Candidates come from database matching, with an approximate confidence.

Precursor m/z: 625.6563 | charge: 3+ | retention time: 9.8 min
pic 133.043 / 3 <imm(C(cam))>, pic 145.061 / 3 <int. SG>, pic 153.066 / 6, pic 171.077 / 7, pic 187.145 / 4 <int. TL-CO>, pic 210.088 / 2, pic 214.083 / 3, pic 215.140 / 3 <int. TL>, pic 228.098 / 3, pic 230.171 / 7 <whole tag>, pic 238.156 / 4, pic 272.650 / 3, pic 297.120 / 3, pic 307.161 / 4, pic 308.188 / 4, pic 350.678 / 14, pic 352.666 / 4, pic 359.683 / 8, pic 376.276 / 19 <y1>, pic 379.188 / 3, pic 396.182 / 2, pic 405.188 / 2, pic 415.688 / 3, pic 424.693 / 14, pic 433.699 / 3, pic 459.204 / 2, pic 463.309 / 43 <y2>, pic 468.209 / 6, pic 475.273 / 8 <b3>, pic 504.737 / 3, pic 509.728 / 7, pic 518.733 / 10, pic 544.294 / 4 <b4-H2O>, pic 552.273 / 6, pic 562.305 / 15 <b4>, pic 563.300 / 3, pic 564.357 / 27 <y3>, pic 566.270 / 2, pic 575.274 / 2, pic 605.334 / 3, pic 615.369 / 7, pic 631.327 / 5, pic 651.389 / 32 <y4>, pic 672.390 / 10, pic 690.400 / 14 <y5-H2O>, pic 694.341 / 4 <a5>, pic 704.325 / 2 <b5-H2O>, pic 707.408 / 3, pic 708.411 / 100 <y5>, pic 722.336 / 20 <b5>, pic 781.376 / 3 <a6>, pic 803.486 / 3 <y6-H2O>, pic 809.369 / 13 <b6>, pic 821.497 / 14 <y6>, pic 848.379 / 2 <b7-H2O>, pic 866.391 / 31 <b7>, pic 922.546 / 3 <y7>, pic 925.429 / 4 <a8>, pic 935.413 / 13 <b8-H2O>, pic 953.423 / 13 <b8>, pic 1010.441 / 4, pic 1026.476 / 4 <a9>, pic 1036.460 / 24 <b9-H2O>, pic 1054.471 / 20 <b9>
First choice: (tmt)-SGTSC(cam)SGSTLGSTSK(tmt)
Match confidence: 0.99
Modifications: a TMT 6/10/11-plex tag on the N-terminus, carbamidomethylation on C5 and a TMT 6/10/11-plex tag on K15
Molecular formula: C69[13C]8H133N19[15N]2O30S
Calculated mass: 1873.9457 Da
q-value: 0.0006
From protein: Fungal lipase-type domain-containing protein (CHLRE_09g399400v5, A0A2K3DCY5)
Neutral mass: 1873.947 Da
Stretches of unproven order: S1-T3

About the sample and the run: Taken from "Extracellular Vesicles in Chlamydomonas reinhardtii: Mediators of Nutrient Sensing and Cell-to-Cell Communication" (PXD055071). The sample comes from Chlamydomonas reinhardtii. Sample conditions: material: extracellular vesicles from culture medium. Proteins were digested with trypsin. Note that the data were acquired on Orbitrap Fusion with HCD fragmentation.